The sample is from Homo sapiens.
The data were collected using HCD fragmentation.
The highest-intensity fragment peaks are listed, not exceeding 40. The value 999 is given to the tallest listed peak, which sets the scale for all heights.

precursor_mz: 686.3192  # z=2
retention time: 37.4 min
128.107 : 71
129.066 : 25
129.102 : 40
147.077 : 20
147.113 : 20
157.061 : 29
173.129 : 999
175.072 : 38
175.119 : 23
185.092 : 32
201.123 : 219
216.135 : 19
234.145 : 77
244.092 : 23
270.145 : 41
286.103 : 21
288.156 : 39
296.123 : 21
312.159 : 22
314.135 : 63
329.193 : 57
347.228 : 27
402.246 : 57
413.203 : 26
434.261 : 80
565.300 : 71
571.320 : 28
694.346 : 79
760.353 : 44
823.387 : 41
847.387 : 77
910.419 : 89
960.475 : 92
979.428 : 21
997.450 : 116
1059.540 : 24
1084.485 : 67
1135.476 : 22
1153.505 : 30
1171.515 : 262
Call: SISSSSEEMSLSK
ID confidence: 99%
Mods: none
Elemental formula: C54H94N14O25S
Calculated mass: 1370.6235 Da
Precursor error: +0.2 ppm
Share of listed intensity explained: 76%
Backbone bonds with an ion: 11 of 12
Protein: Alpha-S1-casein (CSN1S1, P47710)
Position in protein: 86-98
Fragment assignments: 147.113 is y1+, 234.145 is y2+, 347.228 is y3+, 434.261 is y4+, 565.300 is y5+, 694.346 is y6+, 823.387 is y7+, 910.419 is y8+, 997.450 is y9+, 1084.485 is y10+, 1171.515 is y11+, 201.123 is b2+, 288.156 is b3+, 129.102 is y1-H2O+, 216.135 is y2-H2O+, 1153.505 is y11-H2O+, 270.145 is b3-H2O+, 173.129 is a2+, 147.077 is int SS-CO, 157.061 is int SS-H2O, 175.072 is int SS